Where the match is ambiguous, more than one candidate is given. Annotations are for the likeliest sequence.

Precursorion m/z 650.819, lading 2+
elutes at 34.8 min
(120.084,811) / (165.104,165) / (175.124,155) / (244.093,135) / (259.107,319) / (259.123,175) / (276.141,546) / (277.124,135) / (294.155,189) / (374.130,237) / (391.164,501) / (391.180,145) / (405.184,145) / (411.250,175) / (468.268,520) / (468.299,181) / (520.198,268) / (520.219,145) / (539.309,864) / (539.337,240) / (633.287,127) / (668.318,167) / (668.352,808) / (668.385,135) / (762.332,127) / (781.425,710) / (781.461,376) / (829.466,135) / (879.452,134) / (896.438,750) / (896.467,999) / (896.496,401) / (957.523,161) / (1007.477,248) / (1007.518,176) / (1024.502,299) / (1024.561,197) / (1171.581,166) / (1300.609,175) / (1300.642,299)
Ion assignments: {"y1 +R": 175.124, "y3 +HV": 411.250, "y4 +G": 468.268, "y5 +A": 539.309, "y6 +E": 668.352, "y7 +L": 781.425, "y8 +D": 896.467, "y9 +Q": 1024.502, "y10 +F": 1171.581, "b2 +(ac)-SF": 277.124, "b3 +Q": 405.184, "b4 +D": 520.198, "b5 +L": 633.287, "b6 +E": 762.332, "y8-NH3": 879.452, "y9-NH3": 1007.477, "b2-H2O": 259.107, "p": 1300.642, "internal-QD": 244.093, "internal-FQ": 276.141, "internal-GHV": 294.155, "internal-FQD": 391.164}
Interpretation: (ac)-SFQDLEAGHVR [0.99]
Bonds covered: 9 of 10
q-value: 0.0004
Stretches of unproven order: H9-V10

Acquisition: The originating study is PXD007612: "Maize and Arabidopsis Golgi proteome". The study covers Arabidopsis thaliana and Zea mays. Enzyme: trypsin. Source instrument: TripleTOF 5600.